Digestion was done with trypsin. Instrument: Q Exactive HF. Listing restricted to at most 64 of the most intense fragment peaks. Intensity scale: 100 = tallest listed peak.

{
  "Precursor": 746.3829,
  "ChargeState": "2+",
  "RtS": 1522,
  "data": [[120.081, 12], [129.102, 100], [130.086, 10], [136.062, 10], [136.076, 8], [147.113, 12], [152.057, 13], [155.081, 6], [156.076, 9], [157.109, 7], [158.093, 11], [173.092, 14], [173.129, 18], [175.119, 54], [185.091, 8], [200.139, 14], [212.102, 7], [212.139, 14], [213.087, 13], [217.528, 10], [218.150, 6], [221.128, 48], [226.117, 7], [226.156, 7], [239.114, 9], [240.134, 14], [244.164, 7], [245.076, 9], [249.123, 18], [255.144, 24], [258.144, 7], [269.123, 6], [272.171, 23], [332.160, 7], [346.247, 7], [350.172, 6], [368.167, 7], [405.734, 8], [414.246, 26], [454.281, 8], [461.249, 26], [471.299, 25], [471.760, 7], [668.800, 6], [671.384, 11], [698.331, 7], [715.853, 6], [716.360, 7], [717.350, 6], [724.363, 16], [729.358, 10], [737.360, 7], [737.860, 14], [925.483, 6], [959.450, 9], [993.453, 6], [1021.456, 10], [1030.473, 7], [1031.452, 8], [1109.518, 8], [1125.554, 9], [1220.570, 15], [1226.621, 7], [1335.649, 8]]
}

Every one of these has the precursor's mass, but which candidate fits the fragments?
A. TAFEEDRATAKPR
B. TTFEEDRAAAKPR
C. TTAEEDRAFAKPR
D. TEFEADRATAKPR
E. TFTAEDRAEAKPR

E, peptide TFTAEDRAEAKPR. How many b and y ions match? 6 for A, 6 for B, 5 for C, 5 for D and 9 for E.

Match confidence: 0.99
Labelled peaks: {"immonium F": 120.081, "int TA-H2O": 155.081, "y1-H2O": 157.109, "y1-NH3": 158.093, "int TA": 173.092, "y1": 175.119, "int AK": 200.139, "a2": 221.128, "int KP": 226.156, "int ED": 245.076, "b2": 249.123, "y2-NH3": 255.144, "y2": 272.171, "b3-H2O": 332.160, "b3": 350.172, "y7-NH3²⁺": 405.734, "y7²⁺": 414.246, "y4-NH3": 454.281, "y4": 471.299, "y8²⁺": 471.760, "y6": 671.384, "prec-NH3²⁺": 737.860, "y8-NH3": 925.483, "b9": 1021.456, "y10-NH3": 1125.554, "y11-NH3": 1226.621}